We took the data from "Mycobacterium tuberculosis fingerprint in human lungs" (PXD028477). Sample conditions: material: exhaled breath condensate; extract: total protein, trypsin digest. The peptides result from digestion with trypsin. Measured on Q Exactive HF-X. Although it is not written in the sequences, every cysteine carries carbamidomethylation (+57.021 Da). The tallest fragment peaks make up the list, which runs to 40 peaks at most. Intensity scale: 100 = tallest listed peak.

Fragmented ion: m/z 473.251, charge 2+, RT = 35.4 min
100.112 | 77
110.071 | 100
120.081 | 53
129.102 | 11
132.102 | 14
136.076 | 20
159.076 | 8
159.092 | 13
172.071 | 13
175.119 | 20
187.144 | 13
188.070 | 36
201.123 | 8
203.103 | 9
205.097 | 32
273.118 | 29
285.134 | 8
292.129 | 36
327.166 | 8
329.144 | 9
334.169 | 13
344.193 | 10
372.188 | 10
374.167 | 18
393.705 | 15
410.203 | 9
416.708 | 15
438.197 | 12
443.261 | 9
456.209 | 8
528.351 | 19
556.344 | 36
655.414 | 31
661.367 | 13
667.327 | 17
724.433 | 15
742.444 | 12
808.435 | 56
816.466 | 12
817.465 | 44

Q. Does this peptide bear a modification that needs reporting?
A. No modifications to list.

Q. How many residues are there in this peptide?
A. 7 residues.

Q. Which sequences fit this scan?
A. {"HFRPEFL": "90%"}

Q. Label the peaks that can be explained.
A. 110.071: Imm-H; 120.081: Imm-F; 132.102: y1; 285.134: b2; 334.169: b5^2; 661.367: y5; 667.327: b5; 808.435: y6

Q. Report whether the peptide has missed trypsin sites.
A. Missed cleavages: none.

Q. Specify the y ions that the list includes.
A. y1, y5 and y6.

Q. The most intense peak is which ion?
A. That peak, m/z 110.071, is Imm-H: the immonium ion of histidine.